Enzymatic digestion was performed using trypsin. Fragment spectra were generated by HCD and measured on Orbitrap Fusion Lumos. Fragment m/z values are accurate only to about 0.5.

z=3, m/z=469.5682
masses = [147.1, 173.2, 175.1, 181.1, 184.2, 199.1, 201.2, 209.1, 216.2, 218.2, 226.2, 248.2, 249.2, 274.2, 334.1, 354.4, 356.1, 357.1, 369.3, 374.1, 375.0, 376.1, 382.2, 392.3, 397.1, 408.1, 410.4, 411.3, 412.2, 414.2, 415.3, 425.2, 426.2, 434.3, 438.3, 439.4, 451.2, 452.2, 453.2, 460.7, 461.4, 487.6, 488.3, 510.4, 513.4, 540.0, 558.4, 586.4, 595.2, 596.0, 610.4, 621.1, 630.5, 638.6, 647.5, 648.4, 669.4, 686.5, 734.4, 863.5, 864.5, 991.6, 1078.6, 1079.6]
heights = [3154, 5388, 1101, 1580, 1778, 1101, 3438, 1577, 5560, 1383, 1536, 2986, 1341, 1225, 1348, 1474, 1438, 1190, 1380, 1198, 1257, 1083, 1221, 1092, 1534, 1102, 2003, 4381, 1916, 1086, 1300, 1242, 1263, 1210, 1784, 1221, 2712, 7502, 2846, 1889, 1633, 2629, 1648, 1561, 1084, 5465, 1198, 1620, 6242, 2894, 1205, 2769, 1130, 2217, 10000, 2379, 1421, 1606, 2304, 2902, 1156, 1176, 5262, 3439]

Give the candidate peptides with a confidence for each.
ISQSQESHVYTK
Confidence in the match: confident

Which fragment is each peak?
147.1 y1, 248.2 y2, 411.3 y3, 510.4 y4, 734.4 y6, 863.5 y7, 991.6 y8, 1078.6 y9, 540.0 y9 2+, 201.2 b2, 173.2 a2, 647.5 y11 2+ or y5, 864.5 y7 13C, 1079.6 y9 13C

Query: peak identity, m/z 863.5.
m/z 863.5, ion y7, the last 7 residues (ESHVYTK), charge 1+.

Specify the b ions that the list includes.
b2.

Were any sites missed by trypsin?
None.